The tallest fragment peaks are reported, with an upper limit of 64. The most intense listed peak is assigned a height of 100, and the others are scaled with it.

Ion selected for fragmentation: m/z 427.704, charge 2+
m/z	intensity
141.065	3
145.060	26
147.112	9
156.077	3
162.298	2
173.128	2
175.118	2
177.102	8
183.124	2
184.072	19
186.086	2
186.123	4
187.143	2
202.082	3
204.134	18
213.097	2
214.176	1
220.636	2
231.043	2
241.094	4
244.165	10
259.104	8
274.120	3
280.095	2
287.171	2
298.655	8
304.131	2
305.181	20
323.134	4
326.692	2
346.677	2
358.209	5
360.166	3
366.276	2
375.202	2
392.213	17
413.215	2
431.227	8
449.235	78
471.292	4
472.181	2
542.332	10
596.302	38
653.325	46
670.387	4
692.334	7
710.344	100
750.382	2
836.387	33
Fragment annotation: 145.060 -> b2; 147.112 -> y1; 184.072 -> b3-H2O; 186.123 -> y2-H2O; 202.082 -> b3; 204.134 -> y2; 241.094 -> b4-H2O; 259.104 -> b4; 287.171 -> y3-H2O; 298.655 -> y6²⁺; 305.181 -> y3; 392.213 -> y4; 431.227 -> y5-H2O; 449.235 -> y5; 596.302 -> y6; 653.325 -> y7; 692.334 -> y8-H2O; 710.344 -> y8
Candidate: GSGGFGSTGK
ID confidence: 0.99
Other possibilities: none found
Calculated monoisotopic mass: 853.3930 Da
Share of listed intensity explained: 77%
Protein match: Deoxyuridine 5'-triphosphate nucleotidohydrolase, mitochondrial (DUT, P33316)
Position in protein: 242-251
Order taken from the database: G1-S2

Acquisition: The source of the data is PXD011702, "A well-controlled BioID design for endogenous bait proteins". The sample is from Homo sapiens. Recorded for this sample: strain: HCT116; material: cells; treatment: doxorubicin and biotin; dose: doxorubicin 1 µM; biotin 50 µM; time: 24 h; medium: McCoy's 5A with dialyzed FBS; extract: streptavidin enrichment of biotinylated proteins. Digestion protease: trypsin. Mass spectrometer used: Q Exactive. Charge deconvolution was applied to those fragments whose charge was readable.